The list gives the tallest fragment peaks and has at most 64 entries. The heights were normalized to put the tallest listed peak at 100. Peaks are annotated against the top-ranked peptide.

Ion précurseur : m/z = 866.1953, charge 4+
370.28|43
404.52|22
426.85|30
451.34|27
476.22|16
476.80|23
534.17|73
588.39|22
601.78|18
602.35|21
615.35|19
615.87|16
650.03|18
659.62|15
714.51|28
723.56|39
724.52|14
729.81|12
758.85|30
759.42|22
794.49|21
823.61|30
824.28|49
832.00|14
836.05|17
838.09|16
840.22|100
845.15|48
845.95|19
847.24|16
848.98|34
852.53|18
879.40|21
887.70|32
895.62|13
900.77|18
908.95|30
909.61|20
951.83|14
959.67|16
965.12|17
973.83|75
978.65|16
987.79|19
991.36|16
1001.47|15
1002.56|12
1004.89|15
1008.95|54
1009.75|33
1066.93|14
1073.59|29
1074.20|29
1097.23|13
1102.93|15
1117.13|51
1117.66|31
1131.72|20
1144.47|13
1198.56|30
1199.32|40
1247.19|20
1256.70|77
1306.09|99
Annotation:
mz,ion
451.34,y(1)
588.39,y(2)
959.67,y(5)
794.49,y(10)^2
845.15,y(11)^2
908.95,y(12)^2
973.83,y(13)^2
1008.95,y(14)^2
1073.59,y(15)^2
1117.13,y(16)^2
1198.56,y(17)^2
1306.09,y(19)^2
602.35,b(3)
370.28,b(4)^2
852.53,b(5)
426.85,b(5)^2
476.22,b(6)^2
534.17,b(7)^2
615.35,b(8)^2
723.56,b(10)^2
758.85,b(11)^2
823.61,b(12)^2
887.70,b(13)^2
1066.93,b(16)^2
1131.72,b(17)^2
Proposed peptide: [TMTpro]-VPTHIVDYSEAEQTEEELQEEIHK[TMTpro]
Chance of being right: 99%
PTMs: a TMTpro tag on the N-terminus and a TMTpro tag on K24; Chemical formula: C139[13C]14H239N33[15N]4O53; Precursor error: +0.7 ppm; Matched intensity: 49%; Protein's organism: Mus musculus; Observed mass: 3460.752 Da; Residues whose order the peaks leave open: V1-T3, L18-Q19, E20-I22

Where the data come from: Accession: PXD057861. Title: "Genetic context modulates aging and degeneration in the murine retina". This sample is of Mus musculus origin. The sample: material: retina; mixed conditions: nine mouse strains at 4, 12 and 18 months, both sexes, plus pooled carrier channel. The peptides result from digestion with trypsin. Acquisition details: instrument Orbitrap Eclipse, fragmentation CID. Fragment tolerance: 0.5 m/z.